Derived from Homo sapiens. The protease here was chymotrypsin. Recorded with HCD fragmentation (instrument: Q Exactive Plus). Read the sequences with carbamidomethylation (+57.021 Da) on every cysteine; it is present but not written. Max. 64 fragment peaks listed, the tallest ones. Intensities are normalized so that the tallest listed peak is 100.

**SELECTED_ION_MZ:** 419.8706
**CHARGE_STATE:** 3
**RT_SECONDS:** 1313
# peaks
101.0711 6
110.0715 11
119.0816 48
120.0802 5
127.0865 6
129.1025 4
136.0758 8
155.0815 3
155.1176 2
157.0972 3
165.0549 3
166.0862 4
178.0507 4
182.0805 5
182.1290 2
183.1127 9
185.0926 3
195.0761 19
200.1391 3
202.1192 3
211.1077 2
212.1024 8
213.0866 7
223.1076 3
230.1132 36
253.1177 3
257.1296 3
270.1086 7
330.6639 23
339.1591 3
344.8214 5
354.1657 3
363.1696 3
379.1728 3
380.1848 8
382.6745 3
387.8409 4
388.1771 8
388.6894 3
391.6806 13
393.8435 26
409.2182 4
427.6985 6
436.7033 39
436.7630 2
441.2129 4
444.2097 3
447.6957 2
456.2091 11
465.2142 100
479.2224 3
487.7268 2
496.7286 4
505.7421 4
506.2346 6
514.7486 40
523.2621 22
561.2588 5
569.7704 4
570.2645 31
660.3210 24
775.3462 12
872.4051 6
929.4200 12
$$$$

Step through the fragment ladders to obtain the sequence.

A precursor at m/z 419.8706 with charge 3+ means a neutral mass of 1256.590 Da.

We read the y series from the C-terminus, starting from water plus a proton (19.018):
y1 166.0862: +147.0684 = F
y2 253.1177: +87.0315 = S
y3 409.2182: +156.1005 = R
y4 523.2621: +114.0439 = N
y5 660.3210: +137.0589 = H
y6 775.3462: +115.0252 = D
y7 872.4051: +97.0589 = P
y8 929.4200: +57.0149 = G
Difference between MH+ and the last y ion: 328.18 = an unresolved gap

These steps get as far as {328.18}GPDHNRSF, leaving the gaps open.

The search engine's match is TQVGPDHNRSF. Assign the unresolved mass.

TQV weighs 328.175, for the gap of 328.18.
Calculated mass 1256.590 Da; observed 1256.590 Da.

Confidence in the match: high
Peak labels:
- 101.07: immonium Q
- 110.07: immonium H
- 120.08: immonium F
- 127.09: int. GP-CO
- 129.10: int. VG-CO
- 155.08: int. GP
- 157.10: int. VG
- 166.09: y1
- 202.12: a2
- 212.10: b2-H2O
- 213.09: b2-NH3
- 230.11: b2
- 253.12: y2
- 270.11: int. GPD
- 330.66: y5^2
- 379.17: y6-H2O^2
- 388.18: y6^2
- 409.22: y3
- 427.70: y7-H2O^2
- 436.70: y7^2
- 456.21: y8-H2O^2
- 465.21: y8^2
- 505.74: y9-H2O^2
- 506.23: y4-NH3
- 514.75: y9^2
- 523.26: y4
- 569.77: y10-H2O^2
- 570.26: y10-NH3^2
- 660.32: y5
- 775.35: y6
- 872.41: y7
- 929.42: y8